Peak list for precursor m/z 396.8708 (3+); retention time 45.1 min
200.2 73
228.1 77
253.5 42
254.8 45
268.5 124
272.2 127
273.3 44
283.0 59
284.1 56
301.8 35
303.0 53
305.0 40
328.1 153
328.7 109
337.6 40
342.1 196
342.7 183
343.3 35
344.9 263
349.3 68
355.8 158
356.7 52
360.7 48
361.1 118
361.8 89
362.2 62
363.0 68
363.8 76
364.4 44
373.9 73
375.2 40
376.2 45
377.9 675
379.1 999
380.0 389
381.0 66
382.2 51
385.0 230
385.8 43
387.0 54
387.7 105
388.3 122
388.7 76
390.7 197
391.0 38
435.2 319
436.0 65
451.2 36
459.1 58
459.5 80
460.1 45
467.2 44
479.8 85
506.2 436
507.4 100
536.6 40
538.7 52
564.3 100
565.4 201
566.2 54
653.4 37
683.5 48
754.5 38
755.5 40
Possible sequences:
- GHPFPFAYPR [99%]
Modifications: none
Formula: C59H77N15O12
Monoisotopic mass: 1187.5876 Da
Error: +2.5 ppm
Backbone bonds with an ion: 4 of 9
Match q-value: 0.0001
Measured neutral mass: 1187.591 Da
Order not shown by the fragments: G1-P5, P9-R10
Assigned peaks: b5++ (268.5); y2 (272.2); b6++ (342.1); b7++ or y9+++ (377.9); y3 (435.2); y3 isotope (436.0); y4 (506.2); y4 isotope (507.4); y5 (653.4); b7 (754.5)

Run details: This sample is of Arabidopsis thaliana origin. The study searches for proteins interacting with ARGONAUTE 1 (AGO1) in Arabidopsis seedlings grown under copper deficiency or copper sufficiency. Twin-Strep-tagged AGO1 complexes from independent transgenic lines were affinity purified and identified by tandem MS, with a TST-GFP line as a control for nonspecific binding. Digestion protease: trypsin. Mass spectrometer: Orbitrap Fusion. Fragmentation method: CID. Fragments were measured at unit resolution, so match them within 0.5 m/z.